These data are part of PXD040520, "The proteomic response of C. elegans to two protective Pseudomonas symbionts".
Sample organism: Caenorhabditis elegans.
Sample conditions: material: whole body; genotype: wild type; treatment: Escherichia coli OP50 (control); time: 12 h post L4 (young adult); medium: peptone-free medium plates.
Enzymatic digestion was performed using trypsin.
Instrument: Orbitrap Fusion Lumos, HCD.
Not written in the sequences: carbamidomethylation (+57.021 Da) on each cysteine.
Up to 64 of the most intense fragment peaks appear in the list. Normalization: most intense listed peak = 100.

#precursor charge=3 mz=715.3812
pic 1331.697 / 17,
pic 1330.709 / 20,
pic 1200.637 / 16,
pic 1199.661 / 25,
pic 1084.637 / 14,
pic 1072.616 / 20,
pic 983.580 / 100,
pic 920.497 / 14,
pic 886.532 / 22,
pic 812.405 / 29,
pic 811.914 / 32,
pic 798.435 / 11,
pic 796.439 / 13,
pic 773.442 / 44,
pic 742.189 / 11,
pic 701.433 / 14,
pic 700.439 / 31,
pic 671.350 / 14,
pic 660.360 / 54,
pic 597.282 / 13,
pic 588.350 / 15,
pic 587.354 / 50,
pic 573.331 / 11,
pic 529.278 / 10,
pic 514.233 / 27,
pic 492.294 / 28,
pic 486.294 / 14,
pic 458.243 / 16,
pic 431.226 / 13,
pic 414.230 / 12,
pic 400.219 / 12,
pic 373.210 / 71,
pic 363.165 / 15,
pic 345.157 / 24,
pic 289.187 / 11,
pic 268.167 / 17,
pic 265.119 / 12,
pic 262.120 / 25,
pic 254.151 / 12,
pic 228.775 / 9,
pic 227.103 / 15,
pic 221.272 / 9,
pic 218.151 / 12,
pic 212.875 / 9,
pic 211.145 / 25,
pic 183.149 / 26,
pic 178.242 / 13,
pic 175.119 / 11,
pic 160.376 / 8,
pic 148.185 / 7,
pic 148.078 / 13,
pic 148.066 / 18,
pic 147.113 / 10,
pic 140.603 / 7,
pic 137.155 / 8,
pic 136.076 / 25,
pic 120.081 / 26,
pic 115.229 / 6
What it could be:
1. FNTIAPGLMDTPLLSSLPEK | 0.99
Mods: none
Share of listed intensity explained: 57%
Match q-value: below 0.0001
Source protein: 3-hydroxyacyl-CoA dehydrogenase type-2 (ard-1, Q19102)
Position in protein: 190-209
Stretches of unproven order: F1-N2, I4-L8, P18-E19
What each peak is:
- 983.580: y9
- 373.210: y3
- 660.360: y6
- 773.442: y7
- 492.294: y9^2+
- 514.233: internal PGLMD
- 183.149: internal PL-CO
- 120.081: imm F
- 211.145: internal PL
- 262.120: b2
- 1199.661: y11
- 345.157: b3-H2O
- 886.532: y8
- 1330.709: y12
- 268.167: internal PGL
- 458.243: b4-H2O
- 363.165: b3
- 227.103: internal PE
- 1084.637: y10
- 486.294: y4
- 796.439: b8-H2O
- 400.219: internal NTIA
- 573.331: y5
- 147.113: y1
- 529.278: b5-H2O